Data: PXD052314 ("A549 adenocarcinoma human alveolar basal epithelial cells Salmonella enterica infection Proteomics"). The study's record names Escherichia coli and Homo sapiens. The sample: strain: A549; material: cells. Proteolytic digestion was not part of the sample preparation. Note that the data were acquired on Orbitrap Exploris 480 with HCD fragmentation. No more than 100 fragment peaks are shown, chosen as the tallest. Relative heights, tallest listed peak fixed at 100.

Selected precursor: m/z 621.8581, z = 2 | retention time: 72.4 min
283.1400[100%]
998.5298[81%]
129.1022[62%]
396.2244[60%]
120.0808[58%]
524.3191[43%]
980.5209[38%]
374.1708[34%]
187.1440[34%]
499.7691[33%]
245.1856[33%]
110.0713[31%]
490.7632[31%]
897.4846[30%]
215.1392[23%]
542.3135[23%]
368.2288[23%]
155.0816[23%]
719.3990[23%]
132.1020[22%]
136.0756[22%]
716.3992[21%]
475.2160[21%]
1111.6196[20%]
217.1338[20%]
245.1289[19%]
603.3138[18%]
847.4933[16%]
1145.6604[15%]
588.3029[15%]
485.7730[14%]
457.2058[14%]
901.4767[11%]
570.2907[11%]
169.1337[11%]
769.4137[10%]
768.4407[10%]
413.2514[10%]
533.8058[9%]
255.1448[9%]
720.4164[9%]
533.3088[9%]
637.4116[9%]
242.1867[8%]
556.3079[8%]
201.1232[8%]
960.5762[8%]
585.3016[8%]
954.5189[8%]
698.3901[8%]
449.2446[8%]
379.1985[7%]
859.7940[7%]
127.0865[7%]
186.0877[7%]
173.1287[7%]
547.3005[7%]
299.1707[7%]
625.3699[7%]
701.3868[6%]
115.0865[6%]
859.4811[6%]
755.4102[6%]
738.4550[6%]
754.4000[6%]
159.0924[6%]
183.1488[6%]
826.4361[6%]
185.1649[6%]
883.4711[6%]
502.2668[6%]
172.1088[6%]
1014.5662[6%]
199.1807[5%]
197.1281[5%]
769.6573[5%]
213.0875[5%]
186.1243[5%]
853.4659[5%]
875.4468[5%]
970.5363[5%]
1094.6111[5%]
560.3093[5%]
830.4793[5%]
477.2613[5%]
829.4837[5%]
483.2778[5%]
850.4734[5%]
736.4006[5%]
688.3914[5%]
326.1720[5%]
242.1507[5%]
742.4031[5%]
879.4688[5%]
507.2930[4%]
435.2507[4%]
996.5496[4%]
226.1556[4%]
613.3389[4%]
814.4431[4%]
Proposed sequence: PGQLKPFETLL
Match probability: 99%
Modifications: none; Chemical formula: C59H95N13O16; Theoretical neutral mass: 1241.7020 Da; Precursor error: -0.3 ppm; Share of listed intensity explained: 65%; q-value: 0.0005; Organism: Homo sapiens; Residues the ladder does not order: P6-F7
Fragment annotation: 132.10 y1+, 245.19 y2+, 719.40 y6+, 847.49 y7+, 960.58 y8+, 1145.66 y10+, 155.08 b2+, 283.14 b3+, 396.22 b4+, 524.32 b5+, 768.44 b7+, 897.48 b8+, 449.24 b8++, 998.53 b9+, 499.77 b9++, 1111.62 b10+, 556.31 b10++, 701.39 y6-H2O+, 829.48 y7-H2O+, 379.20 b4-NH3+, 507.29 b5-NH3+, 879.47 b8-H2O+, 980.52 b9-H2O+, 490.76 b9-H2O++, 547.30 b10-H2O++, 127.09 a2+, 255.14 a3+, 368.23 a4+, 970.54 a9+, 613.34 p-NH3++, 186.09 int GQ, 187.14 int TL-CO, 197.13 int TL-H2O, 215.14 int TL, 217.13 int PF-CO, 226.16 int KP, 242.15 int QL, 242.19 int LK, 245.13 int PF, 299.17 int GQL, 374.17 int PFE, 475.22 int PFET, 502.27 int KPFE, 588.30 int PFETL, 120.08 imm(F)